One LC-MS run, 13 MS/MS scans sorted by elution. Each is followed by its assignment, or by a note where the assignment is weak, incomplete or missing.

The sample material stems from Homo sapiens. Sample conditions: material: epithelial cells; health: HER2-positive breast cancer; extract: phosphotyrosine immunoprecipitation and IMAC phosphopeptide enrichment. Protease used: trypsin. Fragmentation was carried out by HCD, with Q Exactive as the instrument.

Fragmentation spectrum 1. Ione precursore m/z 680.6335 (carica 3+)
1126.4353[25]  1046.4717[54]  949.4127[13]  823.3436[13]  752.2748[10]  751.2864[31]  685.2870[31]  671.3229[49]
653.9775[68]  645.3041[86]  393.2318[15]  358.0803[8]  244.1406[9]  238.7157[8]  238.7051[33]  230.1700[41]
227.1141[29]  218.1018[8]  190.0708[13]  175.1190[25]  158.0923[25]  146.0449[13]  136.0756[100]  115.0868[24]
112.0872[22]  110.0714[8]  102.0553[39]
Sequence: [TMT6plex]-YYDSRPGGYGY[Phospho]GYGR
Certainty: 0.55
Alternatives: [TMT6plex]-YY[Phospho]DSRPGGYGYGYGR (confidence 0.15); [TMT6plex]-YYDSRPGGY[Phospho]GYGYGR (confidence 0.10)
Precursor neutral mass: 2038.879 Da
Peak annotations under the best match: immonium Y 136.08, b3 671.32, intact tag 230.17, y12++ 685.29, y1-NH3 158.09, y1 175.12, y10 1126.44, immonium R-NH3 112.09, b1 393.23, b12++ 823.34, y6 752.27, int(GY[Phospho]G) 358.08, y4-NH3++ 218.10

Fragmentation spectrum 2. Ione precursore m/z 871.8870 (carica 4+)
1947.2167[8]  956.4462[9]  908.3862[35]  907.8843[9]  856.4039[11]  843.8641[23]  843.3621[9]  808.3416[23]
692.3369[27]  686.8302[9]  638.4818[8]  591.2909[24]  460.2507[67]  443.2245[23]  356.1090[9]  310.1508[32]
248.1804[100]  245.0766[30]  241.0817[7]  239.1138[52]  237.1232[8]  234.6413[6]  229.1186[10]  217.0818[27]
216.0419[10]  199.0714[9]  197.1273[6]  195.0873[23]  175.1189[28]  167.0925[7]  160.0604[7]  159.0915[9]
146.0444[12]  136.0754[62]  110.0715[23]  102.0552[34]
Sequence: [TMT6plex]-THAVSVSETDDY[Phospho]AEIIDEEDTYTMPSTR
Certainty: 0.60
Alternatives: [TMT6plex]-THAVS[Phospho]VSETDDYAEIIDEEDTYTMPSTR (confidence 0.15); [TMT6plex]-THAVSVS[Phospho]ETDDYAEIIDEEDTYTMPSTR (confidence 0.05)
Precursor neutral mass: 3483.519 Da
Peak annotations under the best match: y4 460.25, immonium Y 136.08, immonium E 102.06, y1 175.12, y6 692.34, y5 591.29, y4-NH3 443.22, immonium H 110.07, immonium Y(ph) 216.04, b13++ 843.36, y8 956.45, b14++ 907.88, b2++ 234.64

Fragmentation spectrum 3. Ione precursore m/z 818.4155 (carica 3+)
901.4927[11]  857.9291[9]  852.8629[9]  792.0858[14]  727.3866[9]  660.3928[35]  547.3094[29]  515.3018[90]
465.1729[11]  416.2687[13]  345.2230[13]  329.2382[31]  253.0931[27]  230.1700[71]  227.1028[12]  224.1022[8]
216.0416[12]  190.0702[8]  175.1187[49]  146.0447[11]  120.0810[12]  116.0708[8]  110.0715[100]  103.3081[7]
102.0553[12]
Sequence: [TMT6plex]-VSMLPSGVGPEY[Phospho]AERPEVAR
Certainty: 0.80
Alternatives: [TMT6plex]-VSMLPS[Phospho]GVGPEYAERPEVAR (confidence 0.10)
Protein's organism: Homo sapiens | Precursor neutral mass: 2452.225 Da
Peak annotations under the best match: intact tag 230.17, y1 175.12, b4 660.39, b1 329.24, b3 547.31, b2 416.27, y3 345.22, immonium Y(ph) 216.04, immonium E 102.06, b7 901.49

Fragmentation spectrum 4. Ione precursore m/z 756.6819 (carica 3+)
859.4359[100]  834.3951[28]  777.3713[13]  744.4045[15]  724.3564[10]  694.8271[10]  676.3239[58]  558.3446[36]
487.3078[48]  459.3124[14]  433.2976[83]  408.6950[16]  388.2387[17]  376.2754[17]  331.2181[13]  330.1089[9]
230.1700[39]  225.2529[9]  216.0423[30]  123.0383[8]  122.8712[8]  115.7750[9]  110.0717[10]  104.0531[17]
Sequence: [TMT6plex]-TGVAGEDMQDNSGTY[Phospho]GK[TMT6plex]
Certainty: 0.99
Modifications: a TMT 6/10/11-plex tag on the N-terminus, phosphorylation on Y15 and a TMT 6/10/11-plex tag on K17 | Mass error: +2.5 ppm | Bond coverage: 11 of 16 | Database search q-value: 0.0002 | Protein's organism: Homo sapiens | Precursor neutral mass: 2267.024 Da
Peak annotations: b7 859.44, y2 433.30, y3 676.32, b3 487.31, intact tag 230.17, b4 558.34, immonium Y(ph) 216.04, y5 834.40, immonium M 104.05, b2 388.24, y1 376.28, y5-H2O++ 408.70, b6 744.40, a3 459.31, y4 777.37, b1 331.22

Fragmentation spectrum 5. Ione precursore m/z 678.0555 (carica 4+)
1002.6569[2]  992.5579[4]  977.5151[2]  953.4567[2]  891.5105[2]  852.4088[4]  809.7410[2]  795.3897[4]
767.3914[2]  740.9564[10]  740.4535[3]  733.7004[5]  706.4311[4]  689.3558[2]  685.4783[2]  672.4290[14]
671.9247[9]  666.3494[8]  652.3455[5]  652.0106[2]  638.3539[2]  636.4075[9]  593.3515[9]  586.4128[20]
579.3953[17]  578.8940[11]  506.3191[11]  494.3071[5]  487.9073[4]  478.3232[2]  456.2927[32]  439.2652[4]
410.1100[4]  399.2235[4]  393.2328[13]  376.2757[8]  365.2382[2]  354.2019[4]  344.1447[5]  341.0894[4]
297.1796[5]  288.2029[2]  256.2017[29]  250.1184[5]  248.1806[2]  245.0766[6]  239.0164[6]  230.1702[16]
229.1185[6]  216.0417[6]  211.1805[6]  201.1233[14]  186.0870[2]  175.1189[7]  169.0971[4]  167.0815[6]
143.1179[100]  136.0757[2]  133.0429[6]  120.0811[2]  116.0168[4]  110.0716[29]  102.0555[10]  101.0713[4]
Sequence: [TMT6plex]-YLC[Carbamidomethyl]EGTES[Phospho]PY[Phospho]QTGQLHPAIR
Certainty: 0.90
Modifications: a TMT 6/10/11-plex tag on the N-terminus, carbamidomethylation on C3, phosphorylation on S8 and phosphorylation on Y10 | Mass error: +0.7 ppm | Bond coverage: 13 of 19 | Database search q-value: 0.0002 | Protein's organism: Homo sapiens | Precursor neutral mass: 2708.193 Da
Peak annotations: y4 456.29, immonium H 110.07, intact tag 230.17, b1 393.23, b2 506.32, immonium E 102.06, y5 593.35, b3 666.35, y1 175.12, immonium C(cam) 133.04, immonium Y(ph) 216.04, y5++ 297.18, b4 795.39, y4-NH3 439.27, y6 706.43, b5 852.41, y9 992.56, immonium Q 101.07, a2 478.32, a1 365.24, b6 953.46, immonium Y 136.08, a4 767.39, y2 288.20, y8 891.51, a3 638.35

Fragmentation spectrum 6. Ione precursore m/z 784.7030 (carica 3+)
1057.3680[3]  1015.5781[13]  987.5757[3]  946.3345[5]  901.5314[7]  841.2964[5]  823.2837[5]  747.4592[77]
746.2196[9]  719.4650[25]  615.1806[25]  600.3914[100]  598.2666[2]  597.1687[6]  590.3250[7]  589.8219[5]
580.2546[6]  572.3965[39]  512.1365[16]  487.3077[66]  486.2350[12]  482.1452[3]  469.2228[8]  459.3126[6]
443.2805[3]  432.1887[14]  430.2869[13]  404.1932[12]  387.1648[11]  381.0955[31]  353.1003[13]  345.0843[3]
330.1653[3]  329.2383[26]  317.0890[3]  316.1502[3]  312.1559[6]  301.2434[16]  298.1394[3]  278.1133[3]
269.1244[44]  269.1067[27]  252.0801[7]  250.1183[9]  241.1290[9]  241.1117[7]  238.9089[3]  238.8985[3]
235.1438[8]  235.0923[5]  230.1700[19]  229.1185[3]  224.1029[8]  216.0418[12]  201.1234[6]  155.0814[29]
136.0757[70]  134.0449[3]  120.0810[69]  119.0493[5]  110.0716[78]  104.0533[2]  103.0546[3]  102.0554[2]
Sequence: [TMT6plex]-VTGLFPGNYVESIMHY[Phospho]TD
Certainty: 0.99
Modifications: a TMT 6/10/11-plex tag on the N-terminus and phosphorylation on Y16 | Mass error: +5.3 ppm | Bond coverage: 12 of 17 | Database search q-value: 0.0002 | Protein's organism: Homo sapiens | Precursor neutral mass: 2351.087 Da
Peak annotations: b4 600.39, immonium H 110.07, b5 747.46, immonium Y 136.08, immonium F 120.08, b3 487.31, int(PGN) 269.12, a4 572.40, int(HY[Phospho]) 381.10, int(PG) 155.08, int(MH) 269.11, b1 329.24, a5 719.47, y4 615.18, intact tag 230.17, a1 301.24, int(MHY[Phospho]) 512.14, int(PGNY) 432.19, b8 1015.58, int(HY[Phospho]-CO) 353.10, b2 430.29, immonium Y(ph) 216.04, y5 746.22, int(NY-CO) 250.12, int(SIMH) 469.22, int(MH-CO) 241.11, b7 901.53, int(ESI-H2O) 312.16, y4-H2O 597.17, a3 459.31, int(SI) 201.12, y6-H2O 841.30, y2 235.09, y7 946.33, y1 134.04, int(Y[Phospho]T-CO) 317.09, int(VE) 229.12, int(NY) 278.11, y8-H2O 1057.37, int(VES-H2O) 298.14, int(Y[Phospho]T) 345.08, int(ESI) 330.17, int(VES) 316.15, a8 987.58, int(HY[Phospho]T) 482.15, immonium M 104.05, immonium E 102.06

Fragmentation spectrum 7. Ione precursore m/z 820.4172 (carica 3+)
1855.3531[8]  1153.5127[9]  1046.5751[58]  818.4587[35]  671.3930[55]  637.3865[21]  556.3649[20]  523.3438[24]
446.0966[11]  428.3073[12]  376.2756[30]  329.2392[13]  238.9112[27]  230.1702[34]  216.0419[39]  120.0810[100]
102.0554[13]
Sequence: [TMT6plex]-VVQDFIDIFSDY[Phospho]ANFK[TMT6plex]
Certainty: 0.90
Alternatives: [TMT6plex]-VVQDFIDIFS[Phospho]DYANFK[TMT6plex] (confidence 0.10)
Modifications: a TMT 6/10/11-plex tag on the N-terminus, phosphorylation on Y12 and a TMT 6/10/11-plex tag on K16 | Mass error: +2.9 ppm | Bond coverage: 10 of 15 | Protein's organism: Homo sapiens | Precursor neutral mass: 2458.230 Da
Peak annotations under the best match: immonium F 120.08, b7 1046.58, b4 671.39, immonium Y(ph) 216.04, b5 818.46, intact tag 230.17, y1 376.28, y2 523.34, y3 637.39, b3 556.36, b1 329.24, b2 428.31, int(SDY[Phospho]) 446.10, y7 1153.51

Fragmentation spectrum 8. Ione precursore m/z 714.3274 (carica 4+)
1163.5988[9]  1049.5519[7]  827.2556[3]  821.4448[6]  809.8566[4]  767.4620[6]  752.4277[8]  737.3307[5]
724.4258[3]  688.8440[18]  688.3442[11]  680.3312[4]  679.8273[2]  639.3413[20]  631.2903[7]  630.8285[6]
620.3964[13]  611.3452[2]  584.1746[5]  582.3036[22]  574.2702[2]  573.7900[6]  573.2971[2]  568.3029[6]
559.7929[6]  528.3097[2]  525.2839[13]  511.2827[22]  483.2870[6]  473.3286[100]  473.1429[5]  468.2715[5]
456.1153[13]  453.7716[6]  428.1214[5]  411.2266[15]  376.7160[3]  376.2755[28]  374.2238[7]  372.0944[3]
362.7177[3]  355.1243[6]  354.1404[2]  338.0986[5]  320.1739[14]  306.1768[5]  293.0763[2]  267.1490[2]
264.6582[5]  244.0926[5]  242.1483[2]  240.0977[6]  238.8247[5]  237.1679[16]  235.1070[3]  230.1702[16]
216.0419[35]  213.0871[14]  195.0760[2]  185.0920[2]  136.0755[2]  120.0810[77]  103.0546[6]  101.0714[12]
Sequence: [TMT6plex]-GSHQIS[Phospho]LDNPDY[Phospho]QQDFFPK[TMT6plex]
Certainty: 0.99
Modifications: a TMT 6/10/11-plex tag on the N-terminus, phosphorylation on S6, phosphorylation on Y12 and a TMT 6/10/11-plex tag on K19 | Mass error: -0.5 ppm | Bond coverage: 11 of 18 | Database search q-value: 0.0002 | Protein's organism: Homo sapiens | Precursor neutral mass: 2853.280 Da
Peak annotations: y2 473.33, immonium F 120.08, immonium Y(ph) 216.04, y1 376.28, b9-H3PO4++ 582.30, b3 511.28, b4 639.34, intact tag 230.17, y2++ 237.17, b6-H3PO4++ 411.23, b4++ 320.17, int(PD) 213.09, int(PDY[Phospho]) 456.12, y3 620.40, b8-H3PO4++ 525.28, immonium Q 101.07, b11-H3PO4++ 688.34, b9-H3PO4 1163.60, b5 752.43, b9++ 631.29, b2 374.22, b8-H3PO4 1049.55, y4 767.46, a3 483.29, b10-H3PO4++ 630.83, b6-H3PO4 821.44, int(PDY[Phospho]Q) 584.17, b11++ 737.33, int(QD) 244.09, b12-H3PO4++ 809.86, b5++ 376.72, int(PDY[Phospho]QQD) 827.26, a5 724.43, int(Y[Phospho]Q) 372.09, a4 611.35, int(QI) 242.15, int(PD-CO) 185.09, b8++ 574.27, immonium Y 136.08

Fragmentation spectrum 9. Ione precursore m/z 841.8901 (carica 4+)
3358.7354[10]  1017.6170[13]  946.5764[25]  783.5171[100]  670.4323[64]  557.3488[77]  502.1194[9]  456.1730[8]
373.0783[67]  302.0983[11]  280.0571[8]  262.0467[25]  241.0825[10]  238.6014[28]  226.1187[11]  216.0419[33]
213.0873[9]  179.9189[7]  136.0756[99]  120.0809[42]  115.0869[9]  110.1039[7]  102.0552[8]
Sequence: [TMT6plex]-IVDILYATDEGFVIPDEGGPQEEQEEY[Phospho]
Certainty: 0.60
Precursor neutral mass: 3363.531 Da
Peak annotations: b5 783.52, immonium Y 136.08, b3 557.35, y2-H2O 373.08, b4 670.43, immonium F 120.08, immonium Y(ph) 216.04, y1 262.05, b6 946.58, b7 1017.62, int(DEG) 302.10, int(PQ) 226.12, int(PD) 213.09, y3-H2O 502.12, immonium E 102.06, int(PDEGG) 456.17

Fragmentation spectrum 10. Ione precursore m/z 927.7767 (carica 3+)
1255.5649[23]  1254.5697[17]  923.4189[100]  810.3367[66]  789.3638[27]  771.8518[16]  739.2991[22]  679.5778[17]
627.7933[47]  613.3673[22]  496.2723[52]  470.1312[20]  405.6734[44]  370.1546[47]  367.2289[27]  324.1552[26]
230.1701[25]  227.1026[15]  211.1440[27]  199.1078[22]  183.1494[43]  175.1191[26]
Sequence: [TMT6plex]-HEY[Phospho]ALPLAPPEPEY[Phospho]ATPIVER
Certainty: 0.85
Modifications: a TMT 6/10/11-plex tag on the N-terminus, phosphorylation on Y3 and phosphorylation on Y14 | Mass error: +0.6 ppm | Bond coverage: 9 of 20 | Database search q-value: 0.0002 | Protein's organism: Homo sapiens | Precursor neutral mass: 2780.308 Da
Peak annotations: b5 923.42, b4 810.34, b2 496.27, y10++ 627.79, b3++ 370.15, b4++ 405.67, int(LP-CO) 183.15, b1 367.23, y13++ 789.36, int(LP) 211.14, int(PPE) 324.16, y1 175.12, intact tag 230.17, y10 isotope 1255.56, b3 739.30, y5 613.37, int(TP) 199.11, int(PEY[Phospho]) 470.13, y10 1254.57, int(PE) 227.10

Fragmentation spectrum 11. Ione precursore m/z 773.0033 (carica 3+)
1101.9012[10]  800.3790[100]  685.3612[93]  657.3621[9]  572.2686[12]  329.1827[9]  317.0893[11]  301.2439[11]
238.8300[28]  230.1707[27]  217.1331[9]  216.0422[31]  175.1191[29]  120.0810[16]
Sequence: [TMT6plex]-VY[Phospho]IDPFTY[Phospho]EDPNEAVR
Certainty: 0.70
Alternatives: [TMT6plex]-VY[Phospho]IDPFT[Phospho]YEDPNEAVR (confidence 0.15)
Precursor neutral mass: 2315.988 Da
Peak annotations under the best match: b4 800.38, b3 685.36, immonium Y(ph) 216.04, y1 175.12, intact tag 230.17, immonium F 120.08, b2 572.27, a1 301.24, a3 657.36

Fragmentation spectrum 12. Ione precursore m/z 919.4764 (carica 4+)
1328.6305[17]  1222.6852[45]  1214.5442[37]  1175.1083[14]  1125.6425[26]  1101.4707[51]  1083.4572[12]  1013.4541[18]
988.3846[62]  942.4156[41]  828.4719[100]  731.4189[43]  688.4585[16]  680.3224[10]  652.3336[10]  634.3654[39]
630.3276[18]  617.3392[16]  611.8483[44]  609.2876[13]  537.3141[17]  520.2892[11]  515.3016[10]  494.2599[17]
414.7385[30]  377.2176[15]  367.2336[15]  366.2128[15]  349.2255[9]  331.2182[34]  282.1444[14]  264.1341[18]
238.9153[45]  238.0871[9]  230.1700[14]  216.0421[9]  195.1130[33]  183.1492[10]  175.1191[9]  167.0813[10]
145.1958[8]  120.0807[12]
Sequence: [TMT6plex]-TPSDY[Phospho]DLLIPPLGEDAFDALPPSLPPPPPPAR
Certainty: 0.90
Modifications: a TMT 6/10/11-plex tag on the N-terminus and phosphorylation on Y5 | Mass error: +6.6 ppm | Bond coverage: 13 of 31 | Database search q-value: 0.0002 | Protein's organism: Homo sapiens | Precursor neutral mass: 3673.876 Da
Peak annotations: y8 828.47, b6 988.38, b7 1101.47, y12 1222.69, y12++ 611.85, y7 731.42, y6 634.37, b8 1214.54, b1 331.22, int(PP) 195.11, y8++ 414.74, y11 1125.64, int(PPS-H2O) 264.13, b4 630.33, y5 537.31, int(PPLGE) 494.26, y6-NH3 617.34, y7++ 366.21, intact tag 230.17, int(PPS) 282.14, int(PPLGED) 609.29, immonium F 120.08, b7-H2O 1083.46, y5-NH3 520.29, b3 515.30, immonium Y(ph) 216.04, y1 175.12

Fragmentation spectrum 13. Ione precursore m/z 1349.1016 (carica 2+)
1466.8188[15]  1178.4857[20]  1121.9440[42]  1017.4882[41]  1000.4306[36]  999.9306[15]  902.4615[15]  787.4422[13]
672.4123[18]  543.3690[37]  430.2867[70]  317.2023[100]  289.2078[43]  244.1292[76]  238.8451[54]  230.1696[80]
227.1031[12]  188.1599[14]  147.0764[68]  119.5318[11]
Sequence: [TMT6plex]-SILEDPPSISEGC[Carbamidomethyl]GGRVT[Phospho]DY[Phospho]R
Certainty: 0.40
Alternatives: [TMT6plex]-SILEDPPSIS[Phospho]EGC[Carbamidomethyl]GGRVTDY[Phospho]R (confidence 0.25); [TMT6plex]-SILEDPPS[Phospho]ISEGC[Carbamidomethyl]GGRVTDY[Phospho]R (confidence 0.20)
Precursor neutral mass: 2696.189 Da
Peak annotations under the best match: b1 317.20, intact tag 230.17, b2 430.29, a1 289.21, b3 543.37, b4 672.41, b5 787.44